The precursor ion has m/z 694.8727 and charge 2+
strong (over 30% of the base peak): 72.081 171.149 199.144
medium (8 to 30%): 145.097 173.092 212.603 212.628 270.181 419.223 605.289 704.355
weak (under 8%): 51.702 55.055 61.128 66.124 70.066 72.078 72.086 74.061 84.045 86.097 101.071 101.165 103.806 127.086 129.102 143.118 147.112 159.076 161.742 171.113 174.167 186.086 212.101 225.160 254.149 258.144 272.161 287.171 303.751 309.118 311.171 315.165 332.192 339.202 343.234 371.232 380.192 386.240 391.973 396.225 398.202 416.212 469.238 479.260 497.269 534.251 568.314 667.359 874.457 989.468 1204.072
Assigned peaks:
  171.149 a_2+
  72.081 immonium V
  199.144 b_2+
  419.223 y_4+
  270.181 b_3+
  605.289 y_6+
  173.092 internal AT
  704.355 y_7+
  145.097 internal AT-CO
  534.251 y_5+
  86.097 immonium L/I
  332.192 y_3+
  147.112 y_1+
  171.113 internal VA
  101.071 immonium Q
  84.045 immonium Q-NH3
  129.102 y_1-H2O+
  258.144 y_2-NH3+
  254.149 internal VAT-H2O
  74.061 immonium T
  371.232 b_4+
  143.118 internal VA-CO
  159.076 internal TG
  272.161 internal VAT
  186.086 internal GQ
  497.269 b_6-H2O+
  315.165 y_3-NH3+
  874.457 y_9+
  343.234 a_4+
Proposed peptide: VVATGSGLVADSGQK
Estimated confidence: firm, 99%
Mods: none
Molecular formula: C58H101N17O22
Theoretical neutral mass: 1387.7307 Da
Share of listed intensity explained: 81%
Source protein: Co-chaperonin GroES (groES, A0A3F3H1A1)

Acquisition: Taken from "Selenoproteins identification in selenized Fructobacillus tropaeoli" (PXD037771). This sample is of Fructobacillus tropaeoli origin. Sample details: strain: CRL 2034; material: cell-free extract; medium: MRSf; time: 24 h growth; extract: size-exclusion chromatography selenium peak fraction, trypsin digest. The peptides come from proteins digested with trypsin. These are HCD spectra acquired on Q Exactive HF.